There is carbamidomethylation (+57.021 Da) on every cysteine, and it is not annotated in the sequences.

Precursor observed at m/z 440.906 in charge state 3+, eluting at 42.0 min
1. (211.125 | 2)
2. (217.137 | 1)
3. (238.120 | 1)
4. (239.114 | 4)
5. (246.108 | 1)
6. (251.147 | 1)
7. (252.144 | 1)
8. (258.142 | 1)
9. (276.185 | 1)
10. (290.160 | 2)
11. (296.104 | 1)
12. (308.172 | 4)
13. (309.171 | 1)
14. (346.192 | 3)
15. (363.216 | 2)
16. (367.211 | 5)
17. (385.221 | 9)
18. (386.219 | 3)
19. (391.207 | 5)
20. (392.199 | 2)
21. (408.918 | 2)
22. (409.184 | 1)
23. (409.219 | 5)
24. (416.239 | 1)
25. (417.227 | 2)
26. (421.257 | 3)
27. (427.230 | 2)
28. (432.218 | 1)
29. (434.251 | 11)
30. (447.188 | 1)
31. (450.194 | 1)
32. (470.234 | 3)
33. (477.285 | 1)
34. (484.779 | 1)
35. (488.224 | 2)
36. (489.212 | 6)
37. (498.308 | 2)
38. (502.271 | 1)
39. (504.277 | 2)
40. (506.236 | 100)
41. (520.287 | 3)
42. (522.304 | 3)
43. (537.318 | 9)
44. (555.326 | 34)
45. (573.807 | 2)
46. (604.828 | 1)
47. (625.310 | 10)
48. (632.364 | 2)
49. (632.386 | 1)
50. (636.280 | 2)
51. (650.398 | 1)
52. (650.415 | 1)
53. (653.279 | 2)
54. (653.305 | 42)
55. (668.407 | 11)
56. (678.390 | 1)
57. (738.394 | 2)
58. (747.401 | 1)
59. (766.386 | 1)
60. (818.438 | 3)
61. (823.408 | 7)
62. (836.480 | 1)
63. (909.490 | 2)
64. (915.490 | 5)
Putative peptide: RFSDFLGLHTK
Conf.: 0.99
Modifications: none; Calculated mass: 1319.6986 Da; Neutral mass: 1319.696 Da
Assigned peaks: 239.114: int(HT), 276.185: a2, 308.172: int(GLH), 363.216: a3, 367.211: y3-H2O, 385.221: y3, 391.207: b3, 409.219: int(GLHT), 421.257: int(LGLH), 488.224: b4-H2O, 489.212: b4-NH3, 498.308: y4, 506.236: b4, 537.318: y5-H2O, 555.326: y5, 573.807: y10-H2O^2, 625.310: a5, 636.280: b5-NH3, 650.398: y6-H2O, 653.305: b5, 668.407: y6, 738.394: a6, 766.386: b6, 823.408: b7

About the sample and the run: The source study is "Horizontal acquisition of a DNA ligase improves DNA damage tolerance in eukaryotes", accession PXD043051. The sample is from Adineta vaga. Proteins were proteolysed with trypsin. The experiment used timsTOF Pro as its mass spectrometer.